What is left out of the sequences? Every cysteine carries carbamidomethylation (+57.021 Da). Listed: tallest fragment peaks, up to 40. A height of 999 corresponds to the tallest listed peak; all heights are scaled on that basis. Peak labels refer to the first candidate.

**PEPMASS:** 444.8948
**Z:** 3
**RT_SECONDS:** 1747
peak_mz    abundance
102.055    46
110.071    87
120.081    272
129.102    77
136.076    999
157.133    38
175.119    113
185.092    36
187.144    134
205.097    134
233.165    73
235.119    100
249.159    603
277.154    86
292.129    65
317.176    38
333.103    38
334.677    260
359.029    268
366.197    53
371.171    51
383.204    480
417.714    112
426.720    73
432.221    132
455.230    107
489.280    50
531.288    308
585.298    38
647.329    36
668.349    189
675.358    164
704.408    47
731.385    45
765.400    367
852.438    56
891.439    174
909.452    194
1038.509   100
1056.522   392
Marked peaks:
y1 +R 175.119
y3 +QE 432.221
y4 +V 531.288
y5 +H 668.349
y5++ 334.677
y6 +P 765.400
y6++ 383.204
y7 +S 852.438
y7++ 426.720
y8 +G 909.452
y8++ 455.230
y9 +F 1056.522
b2 +YL 277.154
y7-H2O++ 417.714
y8-H2O 891.439
y9-H2O 1038.509
a2 249.159
int SP 185.092
int FG 205.097
int PH 235.119
int FGS 292.129
imm(E) 102.055
imm(H) 110.071
imm(F) 120.081
imm(Y) 136.076
Rank 1: YLFGSPHVQER (99%)
Calculated monoisotopic mass: 1331.6622 Da | Precursor error: +0.3 ppm | Share of listed intensity explained: 83% | Bond coverage: 8 of 10 | Source protein: E3 ubiquitin-protein ligase (SMACR_02955, A0A8S8ZUU7) | Species: Sordaria macrospora | Measured neutral mass: 1331.663 Da

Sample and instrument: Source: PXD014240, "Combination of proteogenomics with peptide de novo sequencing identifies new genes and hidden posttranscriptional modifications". Material from Sordaria macrospora was analysed. The sample was digested using trypsin.